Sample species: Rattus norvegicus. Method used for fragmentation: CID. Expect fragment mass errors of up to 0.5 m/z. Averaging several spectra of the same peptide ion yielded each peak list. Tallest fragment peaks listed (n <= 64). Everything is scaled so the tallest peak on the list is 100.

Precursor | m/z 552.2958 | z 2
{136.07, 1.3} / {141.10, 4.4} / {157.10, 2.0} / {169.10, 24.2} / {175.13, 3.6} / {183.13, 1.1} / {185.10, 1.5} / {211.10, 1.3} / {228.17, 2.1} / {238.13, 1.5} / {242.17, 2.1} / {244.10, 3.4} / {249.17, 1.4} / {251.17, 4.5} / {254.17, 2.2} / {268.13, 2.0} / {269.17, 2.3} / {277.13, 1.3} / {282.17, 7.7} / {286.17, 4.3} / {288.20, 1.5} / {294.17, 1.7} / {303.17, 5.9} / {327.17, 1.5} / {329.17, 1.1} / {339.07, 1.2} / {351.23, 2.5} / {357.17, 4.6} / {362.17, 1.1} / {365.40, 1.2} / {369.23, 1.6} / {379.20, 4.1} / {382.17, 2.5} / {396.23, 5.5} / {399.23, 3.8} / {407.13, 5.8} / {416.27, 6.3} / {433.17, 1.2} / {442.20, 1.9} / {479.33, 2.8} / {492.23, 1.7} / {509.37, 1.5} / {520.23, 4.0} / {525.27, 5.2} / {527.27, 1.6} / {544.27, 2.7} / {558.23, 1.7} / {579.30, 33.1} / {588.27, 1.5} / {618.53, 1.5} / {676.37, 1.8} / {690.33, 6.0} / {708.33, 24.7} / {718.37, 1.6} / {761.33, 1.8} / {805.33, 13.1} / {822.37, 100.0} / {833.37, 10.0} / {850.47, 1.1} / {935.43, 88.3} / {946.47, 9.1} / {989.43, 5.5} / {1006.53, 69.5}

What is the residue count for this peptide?
Length: 9 residues.

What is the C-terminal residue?
R, that is, arginine.

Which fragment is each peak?
y1+ +R 175.13, y2+ +Q 303.17, y3+ +I 416.27, y4+ +Y 579.30, y5+ +E 708.33, y6+ +N 822.37, y7+ +I 935.43, y8+ +A 1006.53, b2+ +PA 169.10, b3+ +I 282.17, b4+ +N 396.23, b5+ +E 525.27, y2-NH3+ 286.17, y3-NH3+ 399.23, y5-H2O+ 690.33, y6-NH3+ 805.33, y8-NH3+ 989.43, b4-NH3+ 379.20, a2+ 141.10, a3+ 254.17

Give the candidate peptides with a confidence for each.
PAINEYIQR
Match probability: 99%

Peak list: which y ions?
y1, y2, y3, y4, y5, y6, y7 and y8.

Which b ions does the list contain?
b2, b3, b4 and b5.

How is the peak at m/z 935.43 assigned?
m/z 935.43 = y7+; the last 7 residues (INEYIQR), charge 1+.

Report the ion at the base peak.
The ion y6+ gives the peak at m/z 822.37; it corresponds to the last 6 residues (NEYIQR), charge 1+.